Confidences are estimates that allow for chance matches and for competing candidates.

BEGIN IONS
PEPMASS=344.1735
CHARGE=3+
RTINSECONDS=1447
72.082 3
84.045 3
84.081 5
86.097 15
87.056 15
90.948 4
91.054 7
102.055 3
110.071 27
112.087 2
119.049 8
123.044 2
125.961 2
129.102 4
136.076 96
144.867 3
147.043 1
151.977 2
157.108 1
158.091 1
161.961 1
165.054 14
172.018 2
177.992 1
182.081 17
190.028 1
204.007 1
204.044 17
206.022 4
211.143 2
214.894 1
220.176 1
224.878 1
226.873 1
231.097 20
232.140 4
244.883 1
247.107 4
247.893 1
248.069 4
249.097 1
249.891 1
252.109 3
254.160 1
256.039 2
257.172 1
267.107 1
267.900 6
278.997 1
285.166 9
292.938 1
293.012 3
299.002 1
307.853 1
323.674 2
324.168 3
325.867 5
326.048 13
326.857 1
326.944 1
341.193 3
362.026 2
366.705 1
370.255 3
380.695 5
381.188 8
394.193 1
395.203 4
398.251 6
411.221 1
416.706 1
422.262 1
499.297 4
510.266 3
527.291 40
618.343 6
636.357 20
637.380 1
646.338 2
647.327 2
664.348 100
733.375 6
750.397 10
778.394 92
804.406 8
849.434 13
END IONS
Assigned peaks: 182.081 -> y1 | 285.166 -> b2 | 398.251 -> b3 | 527.291 -> b4 | 664.348 -> b5 | 778.394 -> b6 | 849.434 -> b7 | 510.266 -> b4-NH3 | 646.338 -> b5-H2O | 647.327 -> b5-NH3 | 323.674 -> b5-H2O++ | 324.168 -> b5-NH3++ | 380.695 -> b6-H2O++ | 381.188 -> b6-NH3++ | 416.706 -> b7-NH3++ | 257.172 -> a2 | 370.255 -> a3 | 499.297 -> a4 | 636.357 -> a5 | 750.397 -> a6 | 249.097 -> internal-EH-H2O | 252.109 -> internal-HN | 267.107 -> internal-EH | 84.045 -> imm E-H2O | 86.097 -> imm L/I | 87.056 -> imm N | 102.055 -> imm E | 110.071 -> imm H | 112.087 -> imm R-NH3 | 136.076 -> imm Y
ID: RQLEHNAY, probability 99%
PTMs: none | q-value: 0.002 | From protein: KIF-binding protein (KIFBP, Q96EK5) | Residues: 237-244 | Species: Homo sapiens | Order not fixed by the main ion series: R1-Q2

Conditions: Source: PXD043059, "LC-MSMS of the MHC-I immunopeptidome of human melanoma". Biological source: Homo sapiens. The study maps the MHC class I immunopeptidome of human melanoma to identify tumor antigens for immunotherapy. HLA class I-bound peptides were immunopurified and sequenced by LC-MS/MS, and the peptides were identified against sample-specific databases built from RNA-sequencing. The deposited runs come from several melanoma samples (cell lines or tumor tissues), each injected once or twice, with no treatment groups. Experimental condition: extract: MHC class I immunoprecipitated peptides. No digest: the peptides were measured without adding a protease. The data come from orbitrap.